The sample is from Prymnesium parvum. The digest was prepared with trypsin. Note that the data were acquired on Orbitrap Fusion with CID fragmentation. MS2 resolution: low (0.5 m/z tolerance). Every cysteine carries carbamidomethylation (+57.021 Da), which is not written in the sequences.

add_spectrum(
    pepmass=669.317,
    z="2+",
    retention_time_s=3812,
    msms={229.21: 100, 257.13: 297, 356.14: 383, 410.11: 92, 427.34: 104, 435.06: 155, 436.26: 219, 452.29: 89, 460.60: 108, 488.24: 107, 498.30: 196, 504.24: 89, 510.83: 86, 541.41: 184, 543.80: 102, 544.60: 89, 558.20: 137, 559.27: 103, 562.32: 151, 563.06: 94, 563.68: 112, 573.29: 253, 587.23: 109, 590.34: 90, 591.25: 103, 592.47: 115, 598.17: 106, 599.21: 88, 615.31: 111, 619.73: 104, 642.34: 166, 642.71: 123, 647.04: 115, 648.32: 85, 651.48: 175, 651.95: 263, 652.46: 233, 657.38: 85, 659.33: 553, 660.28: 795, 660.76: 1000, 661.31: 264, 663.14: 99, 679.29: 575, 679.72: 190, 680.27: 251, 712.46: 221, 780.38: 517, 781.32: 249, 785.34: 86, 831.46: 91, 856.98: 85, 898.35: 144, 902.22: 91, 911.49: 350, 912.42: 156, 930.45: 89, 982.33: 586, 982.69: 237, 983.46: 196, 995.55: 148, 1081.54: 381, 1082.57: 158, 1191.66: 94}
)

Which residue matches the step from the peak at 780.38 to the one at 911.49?
Here the gap is 131.11, a match for methionine (M) with its residue mass of 131.04.

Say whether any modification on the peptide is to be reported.
None.

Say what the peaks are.
435.06 is y3 +CQK, 679.29 is y5 +PF, 780.38 is y6 +T, 911.49 is y7 +M, 982.33 is y8 +A, 1081.54 is y9 +V, 257.13 is b3 +NAA, 356.14 is b4 +V, 427.34 is b5 +A, 558.20 is b6 +M, 659.33 is b7 +T, 1191.66 is b11, 410.11 is b5-17, 642.34 is b7-17, 229.21 is a3, 541.41 is y9^2 or b6-17, 660.76 is precursor-18^2, 781.32 is y6 iso1, 912.42 is y7 iso1, 1082.57 is y9 iso1

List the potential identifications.
NAAVAMTPFCQK (very strong, 99%)

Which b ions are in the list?
b3, b4, b5, b6, b7 and b11.

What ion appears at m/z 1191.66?
The ion at m/z 1191.66 is b11, corresponding to the first 11 residues (NAAVAMTPFCQ), charge 1+.

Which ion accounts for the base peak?
Assignment for m/z 660.76: precursor-18^2, i.e. the whole peptide after loss of water.

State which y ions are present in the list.
y3, y5, y6, y7, y8 and y9.